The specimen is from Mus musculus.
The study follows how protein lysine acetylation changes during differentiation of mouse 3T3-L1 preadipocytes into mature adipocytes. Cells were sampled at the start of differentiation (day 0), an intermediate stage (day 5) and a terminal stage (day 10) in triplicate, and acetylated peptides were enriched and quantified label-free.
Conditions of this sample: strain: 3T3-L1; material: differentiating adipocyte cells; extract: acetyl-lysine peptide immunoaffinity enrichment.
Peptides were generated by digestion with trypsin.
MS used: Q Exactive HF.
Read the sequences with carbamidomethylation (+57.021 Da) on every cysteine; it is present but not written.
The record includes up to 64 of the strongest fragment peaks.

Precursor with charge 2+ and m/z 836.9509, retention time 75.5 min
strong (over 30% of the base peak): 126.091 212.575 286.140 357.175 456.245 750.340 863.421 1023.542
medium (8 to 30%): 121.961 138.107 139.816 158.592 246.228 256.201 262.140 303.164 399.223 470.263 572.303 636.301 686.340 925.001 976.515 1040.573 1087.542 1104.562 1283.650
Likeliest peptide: VADK[Acetyl]IQLINNM[Oxidation]LDK
Confidence: secure
Modifications: acetylation on K4 and oxidation on M11; Formula: C72H125N19O24S; Calculated monoisotopic mass: 1671.8866 Da; Intensity explained: 62%; Order taken from the database: V1-D3, N10-L12, D13-K14
Marked peaks:
m/z 126.091: Imm-K(ac)-NH3
m/z 286.140: b3
m/z 357.175: int(ADK[Acetyl])
m/z 750.340: y6
m/z 863.421: y7
m/z 456.245: b4
m/z 1040.573: y9-CH4SO
m/z 1104.562: y9
m/z 976.515: y8
m/z 572.303: y5-CH4SO
m/z 470.263: int(ADK[Acetyl]I)
m/z 636.301: y5
m/z 1087.542: y9-NH3
m/z 262.140: y2
m/z 399.223: int(DK[Acetyl]I)